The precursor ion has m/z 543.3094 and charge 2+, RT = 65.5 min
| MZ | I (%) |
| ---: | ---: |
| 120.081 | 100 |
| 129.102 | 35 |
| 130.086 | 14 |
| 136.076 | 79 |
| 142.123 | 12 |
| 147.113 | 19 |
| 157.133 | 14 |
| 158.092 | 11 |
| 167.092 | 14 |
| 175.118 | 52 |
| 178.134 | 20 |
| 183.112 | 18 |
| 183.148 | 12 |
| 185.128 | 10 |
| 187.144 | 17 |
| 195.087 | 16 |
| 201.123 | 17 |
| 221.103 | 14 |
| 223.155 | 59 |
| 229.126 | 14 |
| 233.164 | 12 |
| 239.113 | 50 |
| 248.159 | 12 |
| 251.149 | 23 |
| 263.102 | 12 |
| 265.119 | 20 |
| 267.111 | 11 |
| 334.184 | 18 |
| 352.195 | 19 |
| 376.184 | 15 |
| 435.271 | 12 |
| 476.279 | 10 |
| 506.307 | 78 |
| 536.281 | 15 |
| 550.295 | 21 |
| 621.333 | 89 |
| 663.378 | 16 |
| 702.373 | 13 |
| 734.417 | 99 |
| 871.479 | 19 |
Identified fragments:
- imm F, 120.081
- a2, 187.144
- TH-H2O internal, 221.103
- HI-CO internal, 223.155
- y2-NH3, 229.126
- TH internal, 239.113
- HI internal, 251.149
- DF internal, 263.102
- b3-H2O, 334.184
- b3, 352.195
- IDF internal, 376.184
- y4, 506.307
- y5, 621.333
- y6, 734.417
- y7, 871.479
Possible peptides:
1. ITHIDFLRA (99%)
Modifications: none | Theoretical neutral mass: 1084.6029 Da | Mass error: +1.2 ppm | Share of listed intensity explained: 56% | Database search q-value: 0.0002 | From protein: Large ribosomal subunit protein bL25 (rplY, B4ET93) | Organism: Proteus mirabilis | Measured neutral mass: 1084.604 Da

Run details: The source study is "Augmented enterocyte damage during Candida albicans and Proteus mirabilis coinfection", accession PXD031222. Species in the dataset: Candida albicans and Proteus mirabilis HI4320. Conditions of this sample: strain: HI4320; medium: KBM cell culture medium; treatment: none (unconditioned medium); time: 5 h. The protein sample was treated with trypsin for digestion. Instrument for these spectra: Q Exactive HF.